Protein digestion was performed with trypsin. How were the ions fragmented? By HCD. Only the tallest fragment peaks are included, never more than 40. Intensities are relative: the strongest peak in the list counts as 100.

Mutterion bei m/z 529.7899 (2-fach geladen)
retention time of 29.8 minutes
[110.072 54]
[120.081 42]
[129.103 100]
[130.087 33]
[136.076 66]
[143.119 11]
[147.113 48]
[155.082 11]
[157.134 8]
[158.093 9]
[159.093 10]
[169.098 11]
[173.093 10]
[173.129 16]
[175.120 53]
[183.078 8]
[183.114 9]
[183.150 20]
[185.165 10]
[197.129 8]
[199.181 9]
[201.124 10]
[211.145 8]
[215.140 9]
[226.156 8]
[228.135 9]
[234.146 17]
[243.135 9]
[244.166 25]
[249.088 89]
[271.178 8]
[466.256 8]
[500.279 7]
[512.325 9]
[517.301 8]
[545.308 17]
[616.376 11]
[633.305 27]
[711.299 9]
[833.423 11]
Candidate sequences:
  EAEIVELQK - fairly confident, 90%
Modified residues: none
Chemical formula: C46H79N11O17
Theoretical neutral mass: 1057.5655 Da
Mass error: -0.3 ppm
Bonds covered: 3 of 8
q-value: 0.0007
Precursor neutral mass: 1057.565 Da
Stretches of unproven order: E1-I4, E6-Q8
Fragment annotation: 129.103 (y1-H2O) | 130.087 (y1-NH3) | 147.113 (y1) | 173.093 (a2) | 183.078 (b2-H2O) | 500.279 (y4-NH3) | 517.301 (y4) | 616.376 (y5)